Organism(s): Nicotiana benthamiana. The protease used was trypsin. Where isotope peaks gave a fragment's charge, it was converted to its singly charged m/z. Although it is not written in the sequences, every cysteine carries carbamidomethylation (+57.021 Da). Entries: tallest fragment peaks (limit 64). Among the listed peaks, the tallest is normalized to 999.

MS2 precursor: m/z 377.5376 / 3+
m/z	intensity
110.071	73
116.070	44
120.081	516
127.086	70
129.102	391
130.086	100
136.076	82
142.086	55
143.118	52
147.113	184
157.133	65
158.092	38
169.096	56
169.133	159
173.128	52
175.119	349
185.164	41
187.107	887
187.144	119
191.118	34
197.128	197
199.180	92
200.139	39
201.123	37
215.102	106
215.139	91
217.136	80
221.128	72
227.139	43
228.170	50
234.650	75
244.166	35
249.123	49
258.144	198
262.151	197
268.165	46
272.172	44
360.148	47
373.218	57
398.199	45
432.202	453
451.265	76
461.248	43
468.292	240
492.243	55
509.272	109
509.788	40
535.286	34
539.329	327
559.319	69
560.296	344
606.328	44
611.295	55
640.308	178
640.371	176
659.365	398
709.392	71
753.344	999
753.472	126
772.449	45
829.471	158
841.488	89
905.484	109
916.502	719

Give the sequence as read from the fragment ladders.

The precursor ion (m/z 377.5376, charge 3+) has a neutral mass of 1129.591 Da.

The y ions, taken from the C-terminus, build up from water plus a proton (19.018):
y1 175.119: +156.101 = R
y3 432.202: +257.083 = a gap consistent with C(+57.02) + P, or E + Q
y4 560.296: +128.094 = K
y5 659.365: +99.069 = V
y6 772.449: +113.084 = L/I
y7 829.471: +57.022 = G
y8 916.502: +87.031 = S
From the last y ion to the whole peptide (MH+): 214.10 = a gap consistent with D + V

Putting the steps together: [214.10 Da]SGLVK[257.083 Da]R. This is not a full sequence. Read L as L or I.

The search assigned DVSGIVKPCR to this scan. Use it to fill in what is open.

214.10: DV, 214.095 by calculation
257.083: PC(cam), 257.083 by calculation
Calculated mass 1129.591 Da; observed 1129.591 Da.

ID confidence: firm, 99%
Peak assignments:
175.119: y1
432.202: y3
560.296: y4
659.365: y5
772.449: y6
829.471: y7
916.502: y8
215.102: b2
158.092: y1-17
187.107: a2
258.144: int SGI